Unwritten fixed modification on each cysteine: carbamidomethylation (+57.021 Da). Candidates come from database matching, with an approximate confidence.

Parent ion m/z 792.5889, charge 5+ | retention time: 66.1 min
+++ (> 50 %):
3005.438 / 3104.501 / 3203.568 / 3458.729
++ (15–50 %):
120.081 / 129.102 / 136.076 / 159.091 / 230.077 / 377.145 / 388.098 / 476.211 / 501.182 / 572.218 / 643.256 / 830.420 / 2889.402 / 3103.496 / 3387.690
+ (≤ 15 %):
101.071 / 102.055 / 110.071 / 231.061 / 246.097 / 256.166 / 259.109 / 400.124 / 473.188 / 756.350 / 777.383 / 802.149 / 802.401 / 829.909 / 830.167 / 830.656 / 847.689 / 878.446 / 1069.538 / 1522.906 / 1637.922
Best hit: (ac)-DDDIAALVVDNGSGMCKAGFAGDDAPRAVFPSIVGRPR, 0.60
Assignments: 1522.91 (y14+), 1637.92 (y15+), 3005.44 (y29+), 3104.50 (y30+), 3203.57 (y31+), 3387.69 (y33+), 3458.73 (y34+), 388.10 (b3+), 501.18 (b4+), 572.22 (b5+), 643.26 (b6+), 473.19 (a4+), 230.08 (internal DN), 231.06 (internal DD), 256.17 (internal IAA), 120.08 (Imm-F)

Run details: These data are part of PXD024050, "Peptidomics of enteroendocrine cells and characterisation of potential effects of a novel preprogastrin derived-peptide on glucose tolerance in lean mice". Derived from Mus musculus. Proteolytic enzyme: trypsin. Instrument for these spectra: Q Exactive.